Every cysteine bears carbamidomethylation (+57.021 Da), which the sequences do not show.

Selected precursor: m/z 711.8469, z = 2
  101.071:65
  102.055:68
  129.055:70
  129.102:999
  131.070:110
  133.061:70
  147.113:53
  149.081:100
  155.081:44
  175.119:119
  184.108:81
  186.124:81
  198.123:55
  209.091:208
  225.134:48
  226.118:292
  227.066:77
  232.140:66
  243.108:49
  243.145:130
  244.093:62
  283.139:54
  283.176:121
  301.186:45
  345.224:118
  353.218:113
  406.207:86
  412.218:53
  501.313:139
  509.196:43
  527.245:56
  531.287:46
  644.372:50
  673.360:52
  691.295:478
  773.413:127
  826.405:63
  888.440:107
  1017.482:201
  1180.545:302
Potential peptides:
1) NKYEDEINK[Glutaryl]R (probable, 90%)
Modified residues: glutarylation on K9 | Chemical formula: C60H95N17O23 | Monoisotopic mass: 1421.6787 Da | Matched intensity: 31% | Bonds covered: 7 of 9 | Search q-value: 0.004 | Measured neutral mass: 1421.679 Da
Fragment annotation: y1 at 175.119; y3 at 531.287; y4 at 644.372; y5 at 773.413; y6 at 888.440; y7 at 1017.482; y8 at 1180.545; b2 at 243.145; b3 at 406.207; b2-H2O at 225.134; b2-NH3 at 226.118; E immonium at 102.055

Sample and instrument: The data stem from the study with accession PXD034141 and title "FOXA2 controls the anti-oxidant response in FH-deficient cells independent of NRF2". Sampled organism(s): Mus musculus. Digestion: trypsin. Fragment spectra were generated by HCD and measured on Q Exactive HF.